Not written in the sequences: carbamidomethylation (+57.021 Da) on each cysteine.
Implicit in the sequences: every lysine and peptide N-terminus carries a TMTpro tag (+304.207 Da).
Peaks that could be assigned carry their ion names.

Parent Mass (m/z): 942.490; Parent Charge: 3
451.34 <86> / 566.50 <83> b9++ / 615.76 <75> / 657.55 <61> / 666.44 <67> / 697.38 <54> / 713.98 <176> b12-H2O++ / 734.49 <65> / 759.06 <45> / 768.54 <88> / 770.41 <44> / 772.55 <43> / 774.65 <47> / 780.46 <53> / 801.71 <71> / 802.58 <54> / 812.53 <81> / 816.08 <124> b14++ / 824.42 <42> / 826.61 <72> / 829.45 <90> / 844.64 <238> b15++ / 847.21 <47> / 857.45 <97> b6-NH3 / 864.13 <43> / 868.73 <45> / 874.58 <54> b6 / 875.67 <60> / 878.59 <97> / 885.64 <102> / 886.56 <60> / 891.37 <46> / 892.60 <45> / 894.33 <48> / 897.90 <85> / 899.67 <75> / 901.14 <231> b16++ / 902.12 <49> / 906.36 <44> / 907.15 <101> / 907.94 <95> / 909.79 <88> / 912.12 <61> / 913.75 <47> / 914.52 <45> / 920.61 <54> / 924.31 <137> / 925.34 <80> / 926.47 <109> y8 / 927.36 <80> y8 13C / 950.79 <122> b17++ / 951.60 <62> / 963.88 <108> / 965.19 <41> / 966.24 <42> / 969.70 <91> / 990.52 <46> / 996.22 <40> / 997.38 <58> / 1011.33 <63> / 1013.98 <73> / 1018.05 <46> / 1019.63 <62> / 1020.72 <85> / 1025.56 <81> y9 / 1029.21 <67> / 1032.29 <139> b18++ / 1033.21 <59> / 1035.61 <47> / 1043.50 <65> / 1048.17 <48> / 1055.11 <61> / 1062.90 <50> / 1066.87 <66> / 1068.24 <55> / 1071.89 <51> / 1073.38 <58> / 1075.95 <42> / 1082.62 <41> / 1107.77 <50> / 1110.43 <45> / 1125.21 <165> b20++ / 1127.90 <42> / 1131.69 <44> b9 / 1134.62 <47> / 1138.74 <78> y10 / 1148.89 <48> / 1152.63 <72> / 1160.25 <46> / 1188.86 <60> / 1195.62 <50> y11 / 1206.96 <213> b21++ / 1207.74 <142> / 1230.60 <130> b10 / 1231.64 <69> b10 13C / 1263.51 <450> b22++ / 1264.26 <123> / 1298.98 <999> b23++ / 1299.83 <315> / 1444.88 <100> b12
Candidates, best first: {"AIAANEADAVTLDAGLVYDAYLAPN": 0.90}
Monoisotopic mass: 2824.4455 Da
Intensity explained: 42%
Bonds covered: 13 of 24
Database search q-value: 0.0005
Taxon: Homo sapiens
Measured neutral mass: 2824.448 Da
Cleavage: one end was not made by the enzyme

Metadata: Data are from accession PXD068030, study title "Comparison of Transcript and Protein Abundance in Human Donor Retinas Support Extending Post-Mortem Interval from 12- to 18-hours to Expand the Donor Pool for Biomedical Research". The sample is from Homo sapiens. The sample: material: retina (macular punch inferior to fovea); mixed in multiplex: post-mortem interval 12 h and 18 h, 7 donors; fraction: high pH fraction 22% acetonitrile. Proteins were digested with trypsin. The peptide ions were fragmented by CID; the mass spectrometer was Orbitrap Eclipse. Low-resolution MS/MS; allow 0.5 m/z on fragment masses.